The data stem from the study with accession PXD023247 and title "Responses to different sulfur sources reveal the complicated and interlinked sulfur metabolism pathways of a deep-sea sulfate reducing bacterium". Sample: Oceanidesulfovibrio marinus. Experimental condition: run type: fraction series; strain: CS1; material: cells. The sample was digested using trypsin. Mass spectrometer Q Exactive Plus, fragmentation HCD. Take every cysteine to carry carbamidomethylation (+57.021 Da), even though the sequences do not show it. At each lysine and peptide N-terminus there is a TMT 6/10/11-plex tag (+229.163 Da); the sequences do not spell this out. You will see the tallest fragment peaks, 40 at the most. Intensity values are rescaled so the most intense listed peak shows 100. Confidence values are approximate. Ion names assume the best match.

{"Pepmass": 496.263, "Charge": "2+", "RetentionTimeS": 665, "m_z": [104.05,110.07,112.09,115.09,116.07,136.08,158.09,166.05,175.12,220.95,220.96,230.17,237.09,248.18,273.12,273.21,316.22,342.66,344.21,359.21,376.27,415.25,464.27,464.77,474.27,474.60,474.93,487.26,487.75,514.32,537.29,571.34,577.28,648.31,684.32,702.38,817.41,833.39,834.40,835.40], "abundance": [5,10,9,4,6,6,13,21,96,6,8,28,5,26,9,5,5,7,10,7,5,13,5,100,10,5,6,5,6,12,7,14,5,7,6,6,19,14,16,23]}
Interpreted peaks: [(175.12, "y1"), (577.28, "y5"), (648.31, "y6"), (344.21, "b1"), (415.25, "b2"), (514.32, "b3"), (571.34, "b4"), (702.38, "b5"), (817.41, "b6"), (158.09, "y1-NH3"), (273.12, "y2-NH3"), (316.22, "a1"), (487.75, "parent-NH3²⁺"), (104.05, "imm(M)"), (112.09, "imm(R-NH3)"), (230.17, "tag ion")]
Peptide: NAVGMDR (very strong)
Elemental formula: C37[13C]4H71N12[15N]O13S | Share of listed intensity explained: 45% | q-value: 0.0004 | Organism: Oceanidesulfovibrio marinus | Observed mass: 990.511 Da | Order not fixed by the main ion series: none